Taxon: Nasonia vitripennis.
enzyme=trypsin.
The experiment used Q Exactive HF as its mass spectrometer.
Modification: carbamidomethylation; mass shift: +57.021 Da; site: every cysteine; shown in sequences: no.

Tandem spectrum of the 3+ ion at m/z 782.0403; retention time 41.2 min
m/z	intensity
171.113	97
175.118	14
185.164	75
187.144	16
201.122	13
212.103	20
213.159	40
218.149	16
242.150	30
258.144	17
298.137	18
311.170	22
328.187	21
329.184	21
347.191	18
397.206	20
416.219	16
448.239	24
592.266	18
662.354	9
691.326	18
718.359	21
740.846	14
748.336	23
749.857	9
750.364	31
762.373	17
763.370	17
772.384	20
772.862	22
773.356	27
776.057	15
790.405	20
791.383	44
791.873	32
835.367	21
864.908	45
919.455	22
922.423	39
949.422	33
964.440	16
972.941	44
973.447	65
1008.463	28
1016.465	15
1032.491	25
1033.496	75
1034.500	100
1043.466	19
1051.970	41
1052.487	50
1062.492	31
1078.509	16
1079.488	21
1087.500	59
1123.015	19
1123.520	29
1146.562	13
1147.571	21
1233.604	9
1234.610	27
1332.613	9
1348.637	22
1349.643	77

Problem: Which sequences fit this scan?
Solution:
- VAASATDFGNGYKLNSGCGNAAAK	99%

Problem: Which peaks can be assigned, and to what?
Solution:
b2	171.113
y2-NH3	201.122
y2	218.149
b3	242.150
b4-H2O	311.170
b4	329.184
y7	691.326
y8	748.336
b8	763.370
y16^2	791.383
y9	835.367
y17^2	864.908
y18^2	922.423
y10	949.422
y19-NH3^2	964.440
y19^2	972.941
b11-H2O	973.447
y20^2	1008.463
y21-NH3^2	1043.466
y21^2	1051.970
y11	1062.492
y22-H2O^2	1078.509
y22^2	1087.500
y23^2	1123.015
y23^2 M+1	1123.520

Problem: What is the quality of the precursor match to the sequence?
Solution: +3.3 ppm, based on a calculated m/z of 782.0377.

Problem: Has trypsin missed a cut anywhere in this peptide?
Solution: 1 found, after K13.